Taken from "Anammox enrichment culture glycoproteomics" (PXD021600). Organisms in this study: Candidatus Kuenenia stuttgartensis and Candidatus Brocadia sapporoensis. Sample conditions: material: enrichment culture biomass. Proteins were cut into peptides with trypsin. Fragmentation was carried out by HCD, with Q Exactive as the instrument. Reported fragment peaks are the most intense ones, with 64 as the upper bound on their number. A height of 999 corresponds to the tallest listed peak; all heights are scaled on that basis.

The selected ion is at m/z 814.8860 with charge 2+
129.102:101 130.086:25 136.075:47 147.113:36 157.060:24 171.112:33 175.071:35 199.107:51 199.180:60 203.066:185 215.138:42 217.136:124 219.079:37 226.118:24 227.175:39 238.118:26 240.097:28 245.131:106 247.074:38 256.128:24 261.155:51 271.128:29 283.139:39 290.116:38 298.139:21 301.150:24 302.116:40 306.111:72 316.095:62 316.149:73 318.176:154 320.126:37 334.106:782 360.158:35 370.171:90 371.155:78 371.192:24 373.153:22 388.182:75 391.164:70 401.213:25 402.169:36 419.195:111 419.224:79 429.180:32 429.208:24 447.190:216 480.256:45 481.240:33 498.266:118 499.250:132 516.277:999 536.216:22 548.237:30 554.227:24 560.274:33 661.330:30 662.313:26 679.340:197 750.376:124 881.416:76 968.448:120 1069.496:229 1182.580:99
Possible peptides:
1. SDMLITSMAYPTGNK	0.99
Modifications: none; Molecular formula: C69H113N17O24S2; Theoretical neutral mass: 1627.7586 Da; Precursor error: -0.7 ppm; Explained intensity: 88%; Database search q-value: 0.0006; Residues the ladder does not order: S1-D2
Peaks accounted for: 516.277 y5+ | 334.106 b3+ | 1069.496 y10+ | 447.190 b4+ | 679.340 y6+ | 203.066 b2+ | 318.176 y3+ | 499.250 y5-NH3+ | 750.376 y7+ | 217.136 int ML-CO | 968.448 y9+ | 498.266 y5-H2O+ | 419.195 a4+ | 245.131 int ML | 129.102 y1-H2O+ | 1182.580 y11+ | 370.171 int PTGN | 419.224 y4+ | 881.416 y8+ | 306.111 a3+ | 391.164 int TSMA | 316.095 b3-H2O+ | 199.180 int LI-CO | 261.155 y2+ | 199.107 int PT | 136.075 immonium Y | 215.138 int IT | 302.116 int TSM-H2O | 227.175 int LI | 247.074 int DM | 290.116 int SMA | 219.079 int SM | 320.126 int TSM | 147.113 y1+ | 175.071 a2+ | 360.158 int DML | 171.112 int PT-CO | 560.274 b5+ | 429.180 b4-H2O+ | 662.313 y6-NH3+ | 238.118 int PTG-H2O | 401.213 y4-H2O+ | 130.086 y1-NH3+ | 256.128 int PTG | 301.150 y3-NH3+